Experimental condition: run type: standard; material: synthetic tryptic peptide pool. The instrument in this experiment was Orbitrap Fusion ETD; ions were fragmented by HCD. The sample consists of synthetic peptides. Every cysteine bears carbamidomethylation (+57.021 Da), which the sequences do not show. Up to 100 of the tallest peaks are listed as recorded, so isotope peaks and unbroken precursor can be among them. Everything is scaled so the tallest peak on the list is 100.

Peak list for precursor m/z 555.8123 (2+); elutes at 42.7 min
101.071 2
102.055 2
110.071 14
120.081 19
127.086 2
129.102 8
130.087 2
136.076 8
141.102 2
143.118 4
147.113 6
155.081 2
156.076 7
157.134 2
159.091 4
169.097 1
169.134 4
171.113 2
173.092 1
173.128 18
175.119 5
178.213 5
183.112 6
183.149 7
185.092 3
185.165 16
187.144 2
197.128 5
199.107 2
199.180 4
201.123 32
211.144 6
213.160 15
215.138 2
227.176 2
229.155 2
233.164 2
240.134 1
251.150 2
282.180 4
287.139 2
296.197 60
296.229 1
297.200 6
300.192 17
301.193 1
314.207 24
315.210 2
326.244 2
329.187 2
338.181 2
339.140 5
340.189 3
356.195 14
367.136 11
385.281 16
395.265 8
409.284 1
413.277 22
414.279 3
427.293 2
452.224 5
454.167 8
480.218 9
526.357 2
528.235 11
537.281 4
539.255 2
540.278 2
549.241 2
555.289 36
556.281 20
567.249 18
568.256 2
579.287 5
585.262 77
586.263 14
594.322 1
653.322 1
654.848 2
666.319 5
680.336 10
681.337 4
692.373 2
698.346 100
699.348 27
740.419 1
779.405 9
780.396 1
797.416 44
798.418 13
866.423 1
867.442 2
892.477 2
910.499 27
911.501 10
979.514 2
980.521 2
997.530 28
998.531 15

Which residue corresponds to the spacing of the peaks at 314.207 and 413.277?
The residue mass of valine (V) is 99.068, which matches the gap of 99.070.

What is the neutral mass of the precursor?
It comes to 1109.610 Da, via (m/z − 1.00728) × 2.

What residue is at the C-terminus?
Residue: leucine or isoleucine (L/I).

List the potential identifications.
{"ISLVLGGDHSL": "near certain"}

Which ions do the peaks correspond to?
698.346 y7
585.262 y6
296.197 b3-H2O
797.416 y8
201.123 b2
997.530 y10
699.348 y7 M+1
910.499 y9
314.207 b3
413.277 b4
173.128 a2
567.249 y6-H2O
300.192 internal SLV
185.165 internal LV-CO
385.281 a4
213.160 internal LV
998.531 y10 M+1
586.263 y6 M+1
356.195 y3
110.071 H immonium
798.418 y8 M+1
367.136 internal GGDH
528.235 y5
911.501 y9 M+1
680.336 y7-H2O
779.405 y8-H2O
395.265 b4-H2O
297.200 b3-H2O M+1
183.112 b2-H2O
282.180 internal SLV-H2O
681.337 y7-H2O M+1
143.118 internal LG-CO
414.279 b4 M+1
338.181 y3-H2O
979.514 b10
326.244 internal LVL
171.113 internal LG
568.256 y6-H2O M+1
315.210 b3 M+1
980.521 b10 M+1
526.357 b5
301.193 internal SLV M+1
780.396 y8-H2O M+1

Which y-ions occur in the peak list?
y3, y5, y6, y7, y8, y9 and y10.

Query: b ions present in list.
b2, b3, b4, b5 and b10.